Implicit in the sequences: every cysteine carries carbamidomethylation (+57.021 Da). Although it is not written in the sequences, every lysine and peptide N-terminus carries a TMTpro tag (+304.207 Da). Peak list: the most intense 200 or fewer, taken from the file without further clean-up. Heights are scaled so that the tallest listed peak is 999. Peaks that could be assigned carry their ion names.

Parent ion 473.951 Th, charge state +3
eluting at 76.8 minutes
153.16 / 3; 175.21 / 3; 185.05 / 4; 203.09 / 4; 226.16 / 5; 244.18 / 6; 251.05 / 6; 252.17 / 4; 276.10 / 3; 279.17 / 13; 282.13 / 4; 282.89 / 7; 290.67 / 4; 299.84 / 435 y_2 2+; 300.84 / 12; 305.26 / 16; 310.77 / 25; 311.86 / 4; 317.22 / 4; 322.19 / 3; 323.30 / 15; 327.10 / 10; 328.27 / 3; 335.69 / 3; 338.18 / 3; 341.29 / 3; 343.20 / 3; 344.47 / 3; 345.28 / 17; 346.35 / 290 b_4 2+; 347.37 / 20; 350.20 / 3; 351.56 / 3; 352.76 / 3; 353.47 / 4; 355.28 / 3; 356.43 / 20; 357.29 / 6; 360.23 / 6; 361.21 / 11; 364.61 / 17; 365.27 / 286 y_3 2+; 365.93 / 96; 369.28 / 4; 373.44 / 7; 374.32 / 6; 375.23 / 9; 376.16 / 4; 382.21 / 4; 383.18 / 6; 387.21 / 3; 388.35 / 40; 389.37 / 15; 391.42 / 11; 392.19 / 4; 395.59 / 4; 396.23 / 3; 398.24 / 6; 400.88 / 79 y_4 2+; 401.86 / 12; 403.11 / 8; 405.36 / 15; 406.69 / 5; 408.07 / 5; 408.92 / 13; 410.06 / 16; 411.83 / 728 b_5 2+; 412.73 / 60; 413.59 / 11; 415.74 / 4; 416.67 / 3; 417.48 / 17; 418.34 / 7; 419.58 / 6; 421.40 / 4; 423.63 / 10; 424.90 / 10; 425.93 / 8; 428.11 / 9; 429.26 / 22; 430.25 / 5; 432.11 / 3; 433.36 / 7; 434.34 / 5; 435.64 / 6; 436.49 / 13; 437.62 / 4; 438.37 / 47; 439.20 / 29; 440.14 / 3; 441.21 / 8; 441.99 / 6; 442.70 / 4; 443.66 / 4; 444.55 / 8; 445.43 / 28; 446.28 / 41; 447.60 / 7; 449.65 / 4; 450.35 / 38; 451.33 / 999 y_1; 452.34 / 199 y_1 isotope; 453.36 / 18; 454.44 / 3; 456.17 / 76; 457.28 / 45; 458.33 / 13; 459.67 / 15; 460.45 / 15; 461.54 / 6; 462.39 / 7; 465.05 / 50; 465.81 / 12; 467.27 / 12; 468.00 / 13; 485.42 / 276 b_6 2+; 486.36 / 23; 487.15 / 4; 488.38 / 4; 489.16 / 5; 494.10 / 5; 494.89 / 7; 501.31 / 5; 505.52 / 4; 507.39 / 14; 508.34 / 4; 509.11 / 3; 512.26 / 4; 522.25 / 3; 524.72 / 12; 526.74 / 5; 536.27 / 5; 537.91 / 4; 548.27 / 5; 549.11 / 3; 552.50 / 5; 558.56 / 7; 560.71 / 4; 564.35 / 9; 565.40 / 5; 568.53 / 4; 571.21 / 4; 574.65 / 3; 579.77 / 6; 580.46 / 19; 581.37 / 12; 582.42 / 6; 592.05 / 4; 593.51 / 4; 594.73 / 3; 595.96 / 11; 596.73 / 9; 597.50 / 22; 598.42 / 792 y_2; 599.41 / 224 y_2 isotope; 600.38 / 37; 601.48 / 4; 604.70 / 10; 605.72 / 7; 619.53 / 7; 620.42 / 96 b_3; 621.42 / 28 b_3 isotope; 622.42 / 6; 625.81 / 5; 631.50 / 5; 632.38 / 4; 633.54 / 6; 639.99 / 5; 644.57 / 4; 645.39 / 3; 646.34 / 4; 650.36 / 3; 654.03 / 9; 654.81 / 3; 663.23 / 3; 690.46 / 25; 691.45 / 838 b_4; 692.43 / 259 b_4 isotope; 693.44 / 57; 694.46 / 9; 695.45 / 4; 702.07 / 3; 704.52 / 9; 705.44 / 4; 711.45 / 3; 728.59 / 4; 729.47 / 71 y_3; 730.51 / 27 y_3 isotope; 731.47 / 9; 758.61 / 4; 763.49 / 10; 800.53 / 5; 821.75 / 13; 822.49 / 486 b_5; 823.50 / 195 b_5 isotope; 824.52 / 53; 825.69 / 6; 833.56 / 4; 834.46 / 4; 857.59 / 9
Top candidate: AMLAMFK, firm
Chemical formula: C53[13C]14H112N10[15N]4O14S2; Calculated monoisotopic mass: 1418.8275 Da; Matched intensity: 77%; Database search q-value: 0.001; Protein: Visual pigment-like receptor peropsin (RRH, O14718); Position in protein: 304-310; Measured neutral mass: 1418.831 Da; Order not shown by the fragments: A1-L3

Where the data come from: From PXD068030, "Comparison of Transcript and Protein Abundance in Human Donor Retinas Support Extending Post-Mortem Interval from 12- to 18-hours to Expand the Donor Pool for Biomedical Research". Source organism: Homo sapiens. Recorded for this sample: material: retina (macular punch inferior to fovea); mixed in multiplex: post-mortem interval 12 h and 18 h, 7 donors; fraction: high pH fraction 40% acetonitrile. The peptides come from proteins digested with trypsin. The mass spectrometer used was Orbitrap Eclipse, with CID as the fragmentation method. Low-resolution MS/MS; allow 0.5 m/z on fragment masses.